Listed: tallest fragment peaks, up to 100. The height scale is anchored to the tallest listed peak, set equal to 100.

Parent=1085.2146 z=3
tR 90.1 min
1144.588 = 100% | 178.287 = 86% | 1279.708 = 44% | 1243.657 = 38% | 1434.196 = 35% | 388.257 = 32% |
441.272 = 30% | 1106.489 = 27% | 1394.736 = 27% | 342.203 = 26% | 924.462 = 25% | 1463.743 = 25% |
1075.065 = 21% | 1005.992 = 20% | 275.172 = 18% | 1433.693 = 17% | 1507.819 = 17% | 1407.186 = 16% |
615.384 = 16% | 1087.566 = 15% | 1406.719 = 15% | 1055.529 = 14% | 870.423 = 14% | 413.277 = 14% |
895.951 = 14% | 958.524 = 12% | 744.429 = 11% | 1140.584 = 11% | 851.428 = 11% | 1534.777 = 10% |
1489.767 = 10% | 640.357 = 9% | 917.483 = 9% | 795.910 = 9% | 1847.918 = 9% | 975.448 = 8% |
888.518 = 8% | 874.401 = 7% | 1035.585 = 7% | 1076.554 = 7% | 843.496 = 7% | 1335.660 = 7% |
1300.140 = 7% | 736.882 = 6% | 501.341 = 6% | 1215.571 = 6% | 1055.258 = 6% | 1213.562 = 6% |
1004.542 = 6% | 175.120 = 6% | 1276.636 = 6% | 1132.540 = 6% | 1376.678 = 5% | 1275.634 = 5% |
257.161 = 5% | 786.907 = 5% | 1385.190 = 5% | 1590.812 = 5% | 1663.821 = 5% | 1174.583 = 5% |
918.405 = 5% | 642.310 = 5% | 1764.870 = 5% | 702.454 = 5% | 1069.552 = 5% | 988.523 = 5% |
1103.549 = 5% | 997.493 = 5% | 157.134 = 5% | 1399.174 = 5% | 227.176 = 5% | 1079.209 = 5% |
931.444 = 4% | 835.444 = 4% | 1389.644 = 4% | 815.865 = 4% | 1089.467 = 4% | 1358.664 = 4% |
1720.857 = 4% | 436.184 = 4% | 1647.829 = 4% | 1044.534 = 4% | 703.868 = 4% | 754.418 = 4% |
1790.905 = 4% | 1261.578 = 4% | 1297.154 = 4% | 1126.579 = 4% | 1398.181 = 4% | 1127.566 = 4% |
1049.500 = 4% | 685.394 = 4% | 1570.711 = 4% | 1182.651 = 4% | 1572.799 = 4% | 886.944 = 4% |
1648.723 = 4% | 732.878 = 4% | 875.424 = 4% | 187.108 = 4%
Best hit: LLDVPFTMADATTLTEAGYVGEDVENIIQK (prob. 0.99)
Molecular formula: C144H229N33O50S; Theoretical neutral mass: 3252.6112 Da; Precursor mass error: +3.3 ppm; Matched intensity: 46%; Backbone bonds with an ion: 26 of 29; From protein: ATP-dependent Clp protease ATP-binding subunit ClpX (clpX, P0A6H3); Location: 135-164; Species: Escherichia coli; Residues whose order the peaks leave open: T7-M8, Q29-K30
Fragment annotation: 227.176 = b_2, 257.161 = y_2-H2O, 275.172 = y_2, 342.203 = b_3, 388.257 = y_3, 413.277 = a_4, 441.272 = b_4, 501.341 = y_4, 615.384 = y_5, 685.394 = b_6, 703.868 = y_12^2, 744.429 = y_6, 843.496 = y_7, 917.483 = b_8, 958.524 = y_8, 988.523 = b_9, 1069.552 = y_9-H2O, 1079.209 = parent-H2O^3, 1087.566 = y_9, 1103.549 = b_10, 1126.579 = y_10-H2O, 1127.566 = y_10-NH3, 1144.588 = y_10, 1174.583 = b_11, 1243.657 = y_11, 1275.634 = b_12, 1276.636 = b_12+i, 1358.664 = y_25^2, 1376.678 = b_13, 1398.181 = y_26-H2O^2, 1406.719 = y_12, 1407.186 = y_26^2, 1463.743 = y_13, 1489.767 = b_14, 1534.777 = y_14, 1572.799 = b_15-H2O, 1590.812 = b_15, 1663.821 = y_15, 1764.870 = y_16, 1790.905 = b_17, 1847.918 = b_18
Probable co-eluting peptide: GINESDM[Oxidation]VLMPDASTAVIDPFFADSTLIIR, charge 3, m/z 1085.55; its peaks: 175.120 = y_1, 702.454 = y_6, 888.518 = y_8, 975.448 = b_9, 1035.585 = y_9, 1106.489 = b_10, 1182.651 = y_10, 1279.708 = y_11, 1394.736 = y_12, 1507.819 = y_13, 1648.723 = b_16

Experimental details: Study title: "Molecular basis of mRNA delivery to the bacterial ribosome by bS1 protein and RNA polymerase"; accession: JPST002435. The analysed material came from Escherichia coli. Conditions of this sample: fraction: peptide SEC fraction 6. The peptides come from proteins digested with trypsin. These are HCD spectra acquired on Orbitrap Fusion Lumos.